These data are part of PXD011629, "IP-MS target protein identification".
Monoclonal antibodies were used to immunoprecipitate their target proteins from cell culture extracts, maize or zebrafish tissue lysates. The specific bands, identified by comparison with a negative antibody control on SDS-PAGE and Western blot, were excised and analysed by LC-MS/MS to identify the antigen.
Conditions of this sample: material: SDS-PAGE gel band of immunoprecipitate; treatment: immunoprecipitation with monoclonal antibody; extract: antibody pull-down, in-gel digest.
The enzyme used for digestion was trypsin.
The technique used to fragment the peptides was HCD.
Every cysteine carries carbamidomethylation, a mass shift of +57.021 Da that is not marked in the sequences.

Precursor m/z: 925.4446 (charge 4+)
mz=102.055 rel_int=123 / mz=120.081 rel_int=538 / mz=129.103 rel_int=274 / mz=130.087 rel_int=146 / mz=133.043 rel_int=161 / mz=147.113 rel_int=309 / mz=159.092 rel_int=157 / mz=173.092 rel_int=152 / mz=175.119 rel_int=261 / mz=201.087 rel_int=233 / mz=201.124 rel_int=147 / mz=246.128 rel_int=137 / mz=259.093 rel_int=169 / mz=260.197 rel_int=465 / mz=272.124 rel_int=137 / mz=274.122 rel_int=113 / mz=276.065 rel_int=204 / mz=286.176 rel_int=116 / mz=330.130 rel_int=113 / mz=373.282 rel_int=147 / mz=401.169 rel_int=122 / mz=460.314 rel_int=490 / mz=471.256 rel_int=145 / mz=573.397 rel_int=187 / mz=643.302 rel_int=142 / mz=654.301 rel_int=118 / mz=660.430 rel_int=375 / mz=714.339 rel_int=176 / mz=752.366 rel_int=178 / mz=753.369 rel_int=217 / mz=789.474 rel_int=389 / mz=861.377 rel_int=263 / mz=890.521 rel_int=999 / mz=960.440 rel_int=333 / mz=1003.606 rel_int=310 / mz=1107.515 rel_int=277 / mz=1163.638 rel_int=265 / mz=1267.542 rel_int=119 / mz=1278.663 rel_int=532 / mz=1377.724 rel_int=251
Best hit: KNDIGDAM(+15.99)VFCLNNAEAAEEIVDCITESLSILK, probability 99%
Calculated mass: 3697.7525 Da
Precursor mass error: -0.9 ppm
Intensity explained: 90%
Bond coverage: 19 of 32
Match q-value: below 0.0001
Protein: U2 snRNP-associated SURP motif-containing protein (U2SURP, O15042)
Protein positions: 553-585
Protein's organism: Homo sapiens
Peak labels: 890.52 is y(8) | 120.08 is F immonium | 1278.66 is y(11) | 460.31 is y(4) | 260.20 is y(2) | 789.47 is y(7) | 660.43 is y(6) | 960.44 is b(9) | 1003.61 is y(9) | 147.11 is y(1) | 1107.52 is b(10) | 129.10 is y(1)-H2O | 1163.64 is y(10) | 861.38 is b(8) | 1377.72 is y(12) | 201.09 is internal AE | 276.07 is internal DC | 573.40 is y(5) | 714.34 is b(7) | 259.09 is internal EE | 133.04 is C(cam) immonium | 173.09 is internal AE-CO | 373.28 is y(3) | 201.12 is internal SL | 130.09 is y(1)-NH3 | 471.26 is b(4) | 643.30 is b(6) | 246.13 is internal CL-CO | 272.12 is internal AEA | 102.06 is E immonium | 401.17 is internal DIGD | 1267.54 is b(11) | 274.12 is internal CL | 330.13 is internal AEE